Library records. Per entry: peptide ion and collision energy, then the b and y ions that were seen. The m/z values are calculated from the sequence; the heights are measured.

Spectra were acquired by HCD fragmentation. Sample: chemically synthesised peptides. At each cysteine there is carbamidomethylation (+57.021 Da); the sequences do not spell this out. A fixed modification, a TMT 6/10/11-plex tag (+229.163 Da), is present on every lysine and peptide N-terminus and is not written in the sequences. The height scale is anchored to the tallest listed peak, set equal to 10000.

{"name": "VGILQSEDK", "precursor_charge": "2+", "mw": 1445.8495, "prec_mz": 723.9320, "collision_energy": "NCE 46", "m_z": [329.239, 376.276, 386.260, 491.303, 499.344, 612.428, 620.345, 707.377, 740.487, 835.436, 948.520], "y": [4399, 4600, 10000, 1100, 5098, 1500, 500, 1100, 600, 400, 500], "ion": ["b1", "y1", "b2", "y2", "b3", "b4", "y3", "y4", "b5", "y5", "y6"]}

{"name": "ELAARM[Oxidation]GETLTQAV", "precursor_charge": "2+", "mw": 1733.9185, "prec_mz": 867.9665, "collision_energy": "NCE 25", "m_z": [317.182, 359.213, 418.230, 472.297, 552.289, 659.355, 709.879, 773.908, 809.427, 818.425, 1418.751], "y": [769, 769, 385, 385, 769, 769, 1154, 6152, 10000, 1538, 385], "ion": ["y3", "b1", "y4", "b2", "b8^2", "b10^2", "b11^2", "b12^2", "b13^2", "y8", "b11"]}

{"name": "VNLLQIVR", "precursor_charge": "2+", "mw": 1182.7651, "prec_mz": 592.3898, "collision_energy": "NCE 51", "m_z": [175.119, 274.187, 329.239, 371.253, 387.271, 443.282, 515.330, 556.366, 628.414, 669.450, 741.498, 797.508, 855.541], "y": [6699, 1000, 3101, 800, 500, 10000, 600, 9600, 500, 3899, 300, 1400, 400], "ion": ["y1", "y2", "b1", "y6^2", "y3", "b2", "y4", "b3", "y5", "b4", "y6", "b5", "y7"]}